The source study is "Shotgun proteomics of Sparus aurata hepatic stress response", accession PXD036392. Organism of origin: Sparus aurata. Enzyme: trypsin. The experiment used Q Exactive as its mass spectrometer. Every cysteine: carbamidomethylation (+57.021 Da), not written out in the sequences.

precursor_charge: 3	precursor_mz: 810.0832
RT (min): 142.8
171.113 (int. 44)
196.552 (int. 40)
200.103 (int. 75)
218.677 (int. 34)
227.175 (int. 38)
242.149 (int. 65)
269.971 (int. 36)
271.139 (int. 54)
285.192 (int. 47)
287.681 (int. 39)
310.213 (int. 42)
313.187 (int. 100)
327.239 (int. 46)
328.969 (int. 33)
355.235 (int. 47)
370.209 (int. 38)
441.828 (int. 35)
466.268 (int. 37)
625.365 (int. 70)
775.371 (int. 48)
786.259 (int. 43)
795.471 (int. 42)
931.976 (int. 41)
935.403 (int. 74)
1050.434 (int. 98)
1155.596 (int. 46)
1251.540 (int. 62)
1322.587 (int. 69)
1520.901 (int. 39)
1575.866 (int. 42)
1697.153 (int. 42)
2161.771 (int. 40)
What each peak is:
y7: 775.371
y8 +C: 935.403
y9 +D: 1050.434
b2 +IG: 171.113
b4 +IA: 355.235
b7 +AQA: 625.365
b9 +LG: 795.471
a4: 327.239
int GIA: 242.149
int AAQ: 271.139
int QAL: 313.187
int QALG: 370.209
Likeliest peptide: IGIAAQALGIAQASLDCAADYAHK
Estimated confidence: 90%
Elemental formula: C105H170N30O34S | Theoretical neutral mass: 2427.2216 Da | Mass error: +2.5 ppm | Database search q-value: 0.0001 | Precursor neutral mass: 2427.228 Da | Order not fixed by the main ion series: I1-G2, I3-A4, A5-A7, L8-G9, I10-L15, A18-K24